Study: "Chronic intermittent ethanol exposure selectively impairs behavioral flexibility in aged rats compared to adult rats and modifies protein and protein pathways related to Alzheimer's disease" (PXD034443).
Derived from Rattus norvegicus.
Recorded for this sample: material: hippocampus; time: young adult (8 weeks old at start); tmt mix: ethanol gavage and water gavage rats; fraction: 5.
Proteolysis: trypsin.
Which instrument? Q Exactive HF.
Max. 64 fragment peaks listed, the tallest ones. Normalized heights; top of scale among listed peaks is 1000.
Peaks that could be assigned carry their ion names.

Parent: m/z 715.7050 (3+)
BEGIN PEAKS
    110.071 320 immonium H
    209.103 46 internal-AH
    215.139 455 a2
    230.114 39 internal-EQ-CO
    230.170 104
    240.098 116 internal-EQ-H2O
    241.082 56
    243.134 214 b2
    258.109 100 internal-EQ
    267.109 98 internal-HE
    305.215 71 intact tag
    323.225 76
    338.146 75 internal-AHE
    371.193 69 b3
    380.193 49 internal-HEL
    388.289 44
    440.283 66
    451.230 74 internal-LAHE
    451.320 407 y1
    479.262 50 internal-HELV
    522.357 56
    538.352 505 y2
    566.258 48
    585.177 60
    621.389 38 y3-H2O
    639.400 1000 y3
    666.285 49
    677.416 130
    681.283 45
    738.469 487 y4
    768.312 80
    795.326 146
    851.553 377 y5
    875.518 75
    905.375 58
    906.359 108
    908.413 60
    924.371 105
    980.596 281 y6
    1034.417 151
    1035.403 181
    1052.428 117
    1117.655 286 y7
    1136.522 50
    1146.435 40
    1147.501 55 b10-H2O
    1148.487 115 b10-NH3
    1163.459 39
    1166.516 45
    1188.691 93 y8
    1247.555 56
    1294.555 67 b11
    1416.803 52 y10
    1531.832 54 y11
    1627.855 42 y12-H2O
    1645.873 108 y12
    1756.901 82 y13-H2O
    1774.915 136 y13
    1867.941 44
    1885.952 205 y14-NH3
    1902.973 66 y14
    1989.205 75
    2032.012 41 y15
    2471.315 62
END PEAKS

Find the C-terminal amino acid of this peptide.
Lysine [K].

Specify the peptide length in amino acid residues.
It has 16 residues.

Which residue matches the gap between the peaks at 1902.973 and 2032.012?
Observed difference: 129.039. Matching residue: glutamate (E). Residue mass: 129.043.

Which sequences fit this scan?
#1 LEQENDDLAHELVTSK[+304.2071] - very high

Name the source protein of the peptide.
RAB GTPase activating protein 1 (Rabgap1, D3ZX42), residues 848 to 863 (not unique: other genes encoding it, 1).

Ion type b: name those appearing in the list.
b2, b3 and b11.

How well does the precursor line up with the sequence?
Using the theoretical m/z of 715.7047, one obtains an error of +0.5 ppm.

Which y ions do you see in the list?
y1, y2, y3, y4, y5, y6, y7, y8, y10, y11, y12, y13, y14 and y15.